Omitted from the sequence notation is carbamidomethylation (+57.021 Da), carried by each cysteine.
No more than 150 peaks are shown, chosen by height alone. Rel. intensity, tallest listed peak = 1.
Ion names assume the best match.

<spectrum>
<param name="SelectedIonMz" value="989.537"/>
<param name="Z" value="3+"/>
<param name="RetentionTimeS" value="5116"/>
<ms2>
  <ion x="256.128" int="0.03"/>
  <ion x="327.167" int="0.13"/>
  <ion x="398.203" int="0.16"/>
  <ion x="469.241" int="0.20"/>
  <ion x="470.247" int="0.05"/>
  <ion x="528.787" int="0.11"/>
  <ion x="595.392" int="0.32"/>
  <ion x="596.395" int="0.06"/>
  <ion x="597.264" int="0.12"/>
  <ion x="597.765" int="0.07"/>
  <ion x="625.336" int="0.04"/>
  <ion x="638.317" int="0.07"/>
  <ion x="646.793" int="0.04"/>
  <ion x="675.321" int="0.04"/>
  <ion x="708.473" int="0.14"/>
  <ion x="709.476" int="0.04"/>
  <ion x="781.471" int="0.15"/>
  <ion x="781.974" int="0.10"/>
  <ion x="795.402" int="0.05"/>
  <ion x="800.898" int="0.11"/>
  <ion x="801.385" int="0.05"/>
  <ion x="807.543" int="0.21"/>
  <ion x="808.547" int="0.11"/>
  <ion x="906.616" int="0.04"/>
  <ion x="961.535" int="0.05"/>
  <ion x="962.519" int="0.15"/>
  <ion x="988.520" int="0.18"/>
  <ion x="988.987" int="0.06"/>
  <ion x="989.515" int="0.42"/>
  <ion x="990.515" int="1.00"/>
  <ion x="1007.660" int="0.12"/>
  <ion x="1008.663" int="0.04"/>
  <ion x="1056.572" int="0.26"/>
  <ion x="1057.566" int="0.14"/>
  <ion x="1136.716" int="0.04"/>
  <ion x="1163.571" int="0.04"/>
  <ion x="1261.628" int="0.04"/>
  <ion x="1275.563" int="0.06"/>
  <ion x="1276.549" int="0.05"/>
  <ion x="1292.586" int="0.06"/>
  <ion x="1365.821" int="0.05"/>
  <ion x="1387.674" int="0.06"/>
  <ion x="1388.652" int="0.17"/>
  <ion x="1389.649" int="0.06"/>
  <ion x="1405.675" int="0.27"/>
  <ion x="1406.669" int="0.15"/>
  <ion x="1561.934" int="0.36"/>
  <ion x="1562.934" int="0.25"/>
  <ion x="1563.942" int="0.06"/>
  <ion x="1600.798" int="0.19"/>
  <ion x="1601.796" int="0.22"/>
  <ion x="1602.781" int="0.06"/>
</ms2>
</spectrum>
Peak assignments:
m/z 595.39: y5
m/z 708.47: y6 +L
m/z 807.54: y7 +V
m/z 906.62: y8 +V
m/z 1007.66: y9 +T
m/z 1136.72: y10 +E
m/z 1365.82: y12 +TQ
m/z 1561.93: y14 +PV
m/z 781.47: y14²⁺
m/z 597.26: b11²⁺
m/z 1292.59: b12 +V
m/z 646.79: b12²⁺
m/z 1405.68: b13 +I
m/z 1601.80: b15 +PV
m/z 675.32: b6-NH3
m/z 1275.56: b12-NH3
m/z 1387.67: b13-H2O
m/z 1388.65: b13-NH3
m/z 596.40: y5 isotope
m/z 597.77: b11²⁺ isotope
m/z 709.48: y6 isotope
m/z 781.97: y14²⁺ isotope
m/z 808.55: y7 isotope
m/z 1008.66: y9 isotope
m/z 1389.65: b13-NH3 isotope
m/z 1406.67: b13 isotope
m/z 1562.93: y14 isotope
m/z 1563.94: y14 2nd isotope
First choice: QHLGQQGADEEVIPVTQETVVLPLPIR (confidence 90%)
Formula: C131H216N36O42 | Monoisotopic mass: 2965.5873 Da | Backbone bonds with an ion: 10 of 26 | Residues the ladder does not order: Q1-E11, P14-V15, T16-Q17, P23-R27

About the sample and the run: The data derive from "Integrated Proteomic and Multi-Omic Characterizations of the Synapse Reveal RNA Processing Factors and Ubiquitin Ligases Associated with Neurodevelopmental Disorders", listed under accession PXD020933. The study's record names Homo sapiens and Mus musculus. Proteolytic enzyme: trypsin. For these measurements the instrument was Q Exactive and fragmentation was done by HCD.